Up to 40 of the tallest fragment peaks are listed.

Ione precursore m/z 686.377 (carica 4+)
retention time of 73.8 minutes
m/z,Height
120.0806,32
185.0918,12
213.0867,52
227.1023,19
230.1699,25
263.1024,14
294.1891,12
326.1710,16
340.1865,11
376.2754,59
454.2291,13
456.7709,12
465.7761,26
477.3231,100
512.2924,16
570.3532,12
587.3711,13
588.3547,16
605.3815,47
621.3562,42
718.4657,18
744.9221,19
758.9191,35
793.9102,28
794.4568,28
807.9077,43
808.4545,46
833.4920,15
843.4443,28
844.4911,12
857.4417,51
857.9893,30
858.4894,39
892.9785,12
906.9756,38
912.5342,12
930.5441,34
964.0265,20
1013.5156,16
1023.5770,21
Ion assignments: 376.2754: y1; 477.3231: y2; 605.3815: y3; 718.4657: y4; 833.4920: y5; 930.5441: y6; 465.7761: y6²⁺; 807.9077: b12²⁺; 857.4417: b13²⁺; 906.9756: b14²⁺; 587.3711: y3-H2O; 588.3547: y3-NH3; 294.1891: y3-H2O²⁺; 912.5342: y6-H2O; 456.7709: y6-H2O²⁺; 621.3562: b10-H3PO4²⁺; 758.9191: b12-H3PO4²⁺; 808.4545: b13-H3PO4²⁺; 857.9893: b14-H3PO4²⁺; 964.0265: b16-H3PO4²⁺; 185.0918: PD-CO internal; 213.0867: PD internal; 326.1710: PDL internal; 454.2291: PDLQ internal; 120.0806: F immonium; 230.1699: intact tag; 858.4894: b14-H3PO4²⁺+i
Candidate peptides:
* [+229.1629]-DT[+79.9663]TGTALRITQFVVPDLQTK[+229.1629]: less likely, 35%
* [+229.1629]-DTT[+79.9663]GTALRITQFVVPDLQTK[+229.1629]: less likely, 30%
* [+229.1629]-DTTGT[+79.9663]ALRITQFVVPDLQTK[+229.1629]: less likely, 20%
The peaks do not settle the modification site.
Protein match: Titin (Ttn, A2ASS6) | Neutral mass: 2741.479 Da

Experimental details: Sample species: Mus musculus. Experimental condition: strain: C57BL/6J; material: quadriceps muscle; extract: TiO2 phosphopeptide enrichment (acetyl-lysine flow-through); sex: female; mixed groups: young, aged, aged + Corylin, pooled reference. Proteins were digested with trypsin. What were the spectra measured on? Orbitrap Fusion Lumos.